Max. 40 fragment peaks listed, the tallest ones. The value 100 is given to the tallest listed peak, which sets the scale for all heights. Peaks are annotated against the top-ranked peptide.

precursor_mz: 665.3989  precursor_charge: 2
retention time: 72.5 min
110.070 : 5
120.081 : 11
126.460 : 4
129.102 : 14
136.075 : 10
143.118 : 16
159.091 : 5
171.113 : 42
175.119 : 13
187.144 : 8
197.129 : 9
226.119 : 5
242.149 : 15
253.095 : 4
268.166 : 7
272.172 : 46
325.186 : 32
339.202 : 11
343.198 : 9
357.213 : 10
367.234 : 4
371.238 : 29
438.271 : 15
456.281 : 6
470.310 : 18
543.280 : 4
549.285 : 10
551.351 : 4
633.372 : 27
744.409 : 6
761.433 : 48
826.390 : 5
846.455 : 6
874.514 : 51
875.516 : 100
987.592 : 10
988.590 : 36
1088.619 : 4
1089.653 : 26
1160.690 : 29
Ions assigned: y1 +R 175.119 | y2 +P 272.172 | y3 +V 371.238 | y4 +V 470.310 | y5 +Y 633.372 | y6 +Q 761.433 | y7 +L 874.514 | y8 +I 987.592 | b2 +VA 171.113 | b3 +A 242.149 | b4 +T 343.198 | b5 +I 456.281 | y6-NH3 744.409 | b4-H2O 325.186 | b5-H2O 438.271 | b6-H2O 551.351 | a2 143.118 | internal VP 197.129 | internal AATI 357.213 | Y immonium 136.075
Assignment: VAATILQYVVPR - firm, 99%
Molecular formula: C62H104N16O16
Bond coverage: 10 of 11
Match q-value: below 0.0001
From protein: Uncharacterized protein (SMACR_07220, A0A8S8ZTA7)
Location: 515-526
Order not fixed by the main ion series: V1-A2

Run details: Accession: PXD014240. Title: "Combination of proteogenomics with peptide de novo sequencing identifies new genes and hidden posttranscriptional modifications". Organism of origin: Sordaria macrospora. Enzyme used for proteolysis: trypsin.